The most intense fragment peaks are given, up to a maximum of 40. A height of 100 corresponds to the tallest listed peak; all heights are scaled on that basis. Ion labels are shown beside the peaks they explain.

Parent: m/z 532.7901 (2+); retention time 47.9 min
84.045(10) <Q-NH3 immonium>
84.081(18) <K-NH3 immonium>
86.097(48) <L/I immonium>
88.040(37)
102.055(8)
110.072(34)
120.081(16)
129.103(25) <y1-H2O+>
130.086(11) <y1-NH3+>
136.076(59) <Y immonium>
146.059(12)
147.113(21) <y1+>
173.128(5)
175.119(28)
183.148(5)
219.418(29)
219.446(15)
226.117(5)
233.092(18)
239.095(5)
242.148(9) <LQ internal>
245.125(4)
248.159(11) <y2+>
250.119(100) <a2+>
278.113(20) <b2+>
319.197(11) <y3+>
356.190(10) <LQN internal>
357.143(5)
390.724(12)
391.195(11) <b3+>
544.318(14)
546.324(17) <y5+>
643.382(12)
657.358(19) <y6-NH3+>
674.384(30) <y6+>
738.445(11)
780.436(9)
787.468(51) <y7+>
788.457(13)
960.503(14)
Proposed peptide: NYLQNLATK - 99%
Modifications: none | Elemental formula: C47H77N13O15 | Bonds covered: 6 of 8 | Source protein: Tiggrin (Tig, Q9VMD9) | Organism: Drosophila melanogaster | Stretches of unproven order: N1-Y2, N5-L6

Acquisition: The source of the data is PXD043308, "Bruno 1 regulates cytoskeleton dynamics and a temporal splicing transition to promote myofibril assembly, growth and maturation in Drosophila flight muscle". The material is from Drosophila melanogaster. Sample conditions: material: flight muscle. The protease used was trypsin. Mass spectrometer: Q Exactive HF. Fragmentation method: HCD.